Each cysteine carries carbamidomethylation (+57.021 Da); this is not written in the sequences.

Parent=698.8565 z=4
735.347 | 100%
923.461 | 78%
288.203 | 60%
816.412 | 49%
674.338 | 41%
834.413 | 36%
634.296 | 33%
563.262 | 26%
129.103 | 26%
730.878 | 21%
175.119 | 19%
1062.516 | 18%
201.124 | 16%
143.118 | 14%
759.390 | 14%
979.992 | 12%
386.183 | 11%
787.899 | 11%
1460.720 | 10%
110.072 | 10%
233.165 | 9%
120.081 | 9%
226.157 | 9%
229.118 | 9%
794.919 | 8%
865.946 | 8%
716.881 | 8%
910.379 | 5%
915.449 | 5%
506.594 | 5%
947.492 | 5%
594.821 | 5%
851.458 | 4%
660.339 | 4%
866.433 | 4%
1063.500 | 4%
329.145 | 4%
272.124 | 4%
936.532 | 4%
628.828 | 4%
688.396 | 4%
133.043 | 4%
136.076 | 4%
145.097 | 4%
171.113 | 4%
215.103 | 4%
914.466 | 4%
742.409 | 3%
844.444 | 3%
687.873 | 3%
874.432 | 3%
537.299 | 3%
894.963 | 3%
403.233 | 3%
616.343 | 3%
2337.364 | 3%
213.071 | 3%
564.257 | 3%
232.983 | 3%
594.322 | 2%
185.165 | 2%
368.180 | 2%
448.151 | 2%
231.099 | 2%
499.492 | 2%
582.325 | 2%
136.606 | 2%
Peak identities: y1 at 175.119, y2 at 288.203, y3 at 403.233, y4 at 563.262, y5 at 634.296, y6 at 735.347, y6 2+ at 368.180, y7 at 834.413, y8 at 947.492, y9 at 1062.516, b3 at 386.183, b9 at 936.532, b10 2+ at 537.299, b12 2+ at 594.322, b13 2+ at 674.338, b14 2+ at 730.878, b15 2+ at 759.390, b15 3+ at 506.594, b16 2+ at 787.899, b17 2+ at 816.412, b18 2+ at 865.946, b19 2+ at 923.461, b20 2+ at 979.992, b19-H2O 2+ at 914.466, a1 at 133.043, int(AV-CO) at 143.118, int(AV) at 171.113, int(VT) at 201.124, int(VD) at 215.103, int(PK) at 226.157, int(DL) at 229.118, int(GVD) at 272.124, int(GGVD) at 329.145, int(TACD) at 448.151, immonium H at 110.072
Shortlist:
#1 CPKPVIAAVHGGCIGGGVDLVTACDIR [99%]
Chemical formula: C118H198N36O36S3
Theoretical neutral mass: 2791.3932 Da
Precursor error: +1.3 ppm
Matched intensity: 80%
Bond coverage: 18 of 26
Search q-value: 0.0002
From protein: Delta(3,5)-Delta(2,4)-dienoyl-CoA isomerase, mitochondrial (ECH1, Q13011)
Protein's organism: Homo sapiens
Precursor neutral mass: 2791.397 Da
Order not shown by the fragments: C1-K3, P4-V9

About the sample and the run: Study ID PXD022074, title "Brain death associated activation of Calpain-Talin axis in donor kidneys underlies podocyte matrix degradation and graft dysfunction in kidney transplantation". Origin (species): Homo sapiens. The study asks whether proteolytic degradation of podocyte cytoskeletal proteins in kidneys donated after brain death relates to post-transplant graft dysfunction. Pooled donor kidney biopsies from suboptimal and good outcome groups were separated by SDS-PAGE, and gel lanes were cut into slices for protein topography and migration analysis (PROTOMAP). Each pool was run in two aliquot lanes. Conditions of this sample: run type: fraction series; material: kidney cortex biopsy, pooled; fraction: gel slice 17. The enzyme used for digestion was trypsin. Mass spectrometer: Q Exactive HF.